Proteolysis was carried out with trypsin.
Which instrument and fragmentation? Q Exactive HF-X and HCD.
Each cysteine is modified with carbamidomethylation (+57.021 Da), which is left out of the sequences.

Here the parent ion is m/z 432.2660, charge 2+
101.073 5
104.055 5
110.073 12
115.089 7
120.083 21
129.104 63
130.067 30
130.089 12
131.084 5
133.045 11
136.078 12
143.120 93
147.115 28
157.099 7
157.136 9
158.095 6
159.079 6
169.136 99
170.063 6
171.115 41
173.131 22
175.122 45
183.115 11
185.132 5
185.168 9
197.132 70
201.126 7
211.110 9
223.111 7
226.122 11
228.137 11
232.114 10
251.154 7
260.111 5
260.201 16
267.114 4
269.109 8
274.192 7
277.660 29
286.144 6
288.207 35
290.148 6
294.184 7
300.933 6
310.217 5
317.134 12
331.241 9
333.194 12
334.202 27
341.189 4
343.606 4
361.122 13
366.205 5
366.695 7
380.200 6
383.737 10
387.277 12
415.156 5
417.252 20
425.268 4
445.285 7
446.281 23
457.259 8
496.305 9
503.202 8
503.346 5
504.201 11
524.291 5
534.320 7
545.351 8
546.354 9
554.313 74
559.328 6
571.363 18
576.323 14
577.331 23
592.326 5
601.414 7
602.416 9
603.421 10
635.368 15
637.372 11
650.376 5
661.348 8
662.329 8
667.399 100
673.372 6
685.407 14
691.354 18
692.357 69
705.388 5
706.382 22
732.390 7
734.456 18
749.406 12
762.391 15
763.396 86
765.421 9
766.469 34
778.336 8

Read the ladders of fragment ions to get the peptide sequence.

A precursor at m/z 432.2660 with charge 2+ means a neutral mass of 862.517 Da.

With water plus a proton (19.018) as the starting point, the y ladder from the C-terminus reads:
y1 175.122: +156.104 = R
y2 288.207: +113.085 = L/I
y3 417.252: +129.045 = E
y4 554.313: +137.061 = H
y5 667.399: +113.086 = L/I
y6 766.469: +99.070 = V
The gap from the last y ion to the whole peptide (MH+) is 97.06, which corresponds to P

b series | from N-terminus | start H+ (1.007):
b2 197.132: +196.125 = a gap (could be P + V, in either order)
b3 310.217: +113.085 = L/I
b5 576.323: +266.106 = a gap (could be E + H, in either order)
Step from the final b ion to the whole peptide (MH+ - H2O): 269.19 = a gap (could be L/I + R, in either order)

Match: PVIHELR, calculated mass 862.502 Da. Telling L from I takes more than these masses.

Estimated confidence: firm
Marked peaks:
- imm(H), 110.07
- y1-NH3, 158.10
- a2, 169.14
- y1, 175.12
- b2, 197.13
- y4 2+, 277.66
- y2, 288.21
- b3, 310.22
- y5 2+, 334.20
- int IHE, 380.20
- y6 2+, 383.74
- y3, 417.25
- y4, 554.31
- b5, 576.32
- y5-NH3, 650.38
- y5, 667.40
- y6, 766.47